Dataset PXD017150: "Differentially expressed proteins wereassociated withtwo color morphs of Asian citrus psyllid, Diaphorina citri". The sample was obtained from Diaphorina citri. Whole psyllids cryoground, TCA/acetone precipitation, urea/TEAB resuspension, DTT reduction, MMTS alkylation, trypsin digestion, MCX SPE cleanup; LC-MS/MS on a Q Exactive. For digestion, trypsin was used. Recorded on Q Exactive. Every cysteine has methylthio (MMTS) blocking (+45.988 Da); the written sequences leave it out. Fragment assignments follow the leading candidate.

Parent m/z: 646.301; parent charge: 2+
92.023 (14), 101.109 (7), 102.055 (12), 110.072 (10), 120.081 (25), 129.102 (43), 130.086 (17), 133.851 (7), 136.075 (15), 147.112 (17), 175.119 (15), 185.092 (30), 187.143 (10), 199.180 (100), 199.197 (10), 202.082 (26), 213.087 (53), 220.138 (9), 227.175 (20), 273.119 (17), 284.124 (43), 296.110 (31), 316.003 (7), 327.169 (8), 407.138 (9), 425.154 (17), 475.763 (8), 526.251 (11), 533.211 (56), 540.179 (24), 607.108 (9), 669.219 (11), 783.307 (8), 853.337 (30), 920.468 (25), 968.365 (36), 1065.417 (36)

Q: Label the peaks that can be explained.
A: 147.112 y1 +K, 296.110 y2 +C, 425.154 y3 +E, 540.179 y4 +N[+0.9840], 669.219 y5 +E, 853.337 y7 +AL, 968.365 y8 +D, 1065.417 y9 +P, 533.211 y9²⁺, 227.175 b2 +LL, 129.102 y1-H2O, 130.086 y1-NH3, 407.138 y3-H2O, 199.180 a2, 185.092 PD-CO internal, 213.087 PD internal, 284.124 PDA internal, 526.251 PDALE internal, 102.055 immonium E

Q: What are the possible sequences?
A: LLPDALEN[+0.9840]ECK
Certainty: high, 99%
Competing matches: none in contention

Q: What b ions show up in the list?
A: b2.